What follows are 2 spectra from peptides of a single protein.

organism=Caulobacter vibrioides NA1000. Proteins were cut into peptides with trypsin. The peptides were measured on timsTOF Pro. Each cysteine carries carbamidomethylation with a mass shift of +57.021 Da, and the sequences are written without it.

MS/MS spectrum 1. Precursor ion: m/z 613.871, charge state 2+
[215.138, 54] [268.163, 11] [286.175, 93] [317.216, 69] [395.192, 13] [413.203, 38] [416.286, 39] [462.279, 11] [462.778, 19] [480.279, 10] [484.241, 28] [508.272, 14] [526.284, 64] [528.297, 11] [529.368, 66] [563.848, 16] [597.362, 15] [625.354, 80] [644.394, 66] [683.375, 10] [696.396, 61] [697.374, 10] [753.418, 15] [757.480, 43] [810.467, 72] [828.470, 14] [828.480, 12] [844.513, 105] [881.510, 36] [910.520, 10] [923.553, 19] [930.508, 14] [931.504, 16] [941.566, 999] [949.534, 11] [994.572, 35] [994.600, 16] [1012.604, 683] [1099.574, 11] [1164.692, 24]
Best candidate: TLAPSLDLVGKI
Certainty: 99%
Fragment assignments: 317.216 -> y3 | 416.286 -> y4 | 529.368 -> y5 | 644.394 -> y6 | 757.480 -> y7 | 844.513 -> y8 | 941.566 -> y9 | 1012.604 -> y10 | 215.138 -> b2 | 286.175 -> b3 | 910.520 -> b9 | 923.553 -> y9-18 | 462.279 -> y9-18^2 | 462.778 -> y9-17^2 | 994.600 -> y10-18 | 268.163 -> b3-18 | 949.534 -> b10-18 | 413.203 -> int PSLD | 526.284 -> int PSLDL | 625.354 -> int PSLDLV

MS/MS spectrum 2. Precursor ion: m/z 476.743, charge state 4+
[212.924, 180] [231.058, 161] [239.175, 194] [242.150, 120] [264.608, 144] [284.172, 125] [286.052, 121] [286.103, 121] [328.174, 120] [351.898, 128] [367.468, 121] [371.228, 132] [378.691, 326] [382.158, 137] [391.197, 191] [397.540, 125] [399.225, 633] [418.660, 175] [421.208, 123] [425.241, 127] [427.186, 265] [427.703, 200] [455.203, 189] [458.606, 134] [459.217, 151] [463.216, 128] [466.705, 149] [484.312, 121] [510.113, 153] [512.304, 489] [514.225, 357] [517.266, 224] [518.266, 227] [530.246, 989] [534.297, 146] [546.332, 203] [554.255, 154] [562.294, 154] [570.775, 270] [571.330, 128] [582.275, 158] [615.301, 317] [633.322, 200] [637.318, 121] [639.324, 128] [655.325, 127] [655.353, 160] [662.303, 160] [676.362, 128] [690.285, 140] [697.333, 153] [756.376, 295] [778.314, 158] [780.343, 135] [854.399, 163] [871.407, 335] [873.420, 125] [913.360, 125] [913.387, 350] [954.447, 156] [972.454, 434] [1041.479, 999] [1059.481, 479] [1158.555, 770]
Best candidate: LGVEIYAVSTDTHFSHK
Certainty: 99%
Fragment assignments: 284.172 -> y2 | 518.266 -> y4 | 655.325 -> y5 | 328.174 -> y5^2 | 756.376 -> y6 | 378.691 -> y6^2 | 871.407 -> y7 | 972.454 -> y8 | 1059.481 -> y9 | 530.246 -> y9^2 | 1158.555 -> y10 | 615.301 -> y11^2 | 399.225 -> b4 | 512.304 -> b5 | 637.318 -> y5-18 | 954.447 -> y8-18 | 1041.479 -> y9-18 | 570.775 -> y10-18^2 | 371.228 -> a4 | 484.312 -> a5 | 421.208 -> int YAVS

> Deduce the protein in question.
Alkyl hydroperoxide reductase C (CCNA_03012, A0A0H3CDP2).

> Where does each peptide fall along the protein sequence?
LGVEIYAVSTDTHFSHK (64-80), TLAPSLDLVGKI (176-187).

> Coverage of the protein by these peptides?
29 of 187 residues, which is 16%.